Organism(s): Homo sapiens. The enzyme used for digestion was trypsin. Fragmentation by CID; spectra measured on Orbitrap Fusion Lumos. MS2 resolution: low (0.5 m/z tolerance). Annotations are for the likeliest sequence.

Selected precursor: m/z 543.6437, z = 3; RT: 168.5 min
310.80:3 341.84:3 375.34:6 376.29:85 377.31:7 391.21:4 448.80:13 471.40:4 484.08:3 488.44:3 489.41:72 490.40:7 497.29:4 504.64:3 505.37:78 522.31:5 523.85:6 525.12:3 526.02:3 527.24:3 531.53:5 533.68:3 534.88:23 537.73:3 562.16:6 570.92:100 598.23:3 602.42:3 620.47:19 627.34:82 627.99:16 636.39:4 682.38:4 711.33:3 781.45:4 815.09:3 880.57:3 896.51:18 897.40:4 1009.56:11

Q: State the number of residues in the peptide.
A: A total of 10 residues.

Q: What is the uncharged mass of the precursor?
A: The neutral mass is 1627.909 Da, from (m/z − 1.00728) × 3.

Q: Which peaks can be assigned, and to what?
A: y1 (376.29); y2 (489.41); y3 (620.47); y3++ (310.80); b4 (682.38); b5 (781.45); b5++ (391.21); b6 (896.51); b6++ (448.80); b7 (1009.56); b7++ (505.37); b8++ (570.92); b9++ (627.34); y2-H2O (471.40); y3-H2O (602.42); y1 13C (377.31); y2 13C (490.40); b6 13C (897.40)

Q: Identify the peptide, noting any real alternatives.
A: [+229.1629]-AM[+15.9949]YAVDLMLK[+229.1629]
Match confidence: almost certain

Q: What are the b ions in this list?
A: b4, b5, b6, b7, b8 and b9.

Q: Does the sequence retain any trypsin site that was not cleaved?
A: No missed sites.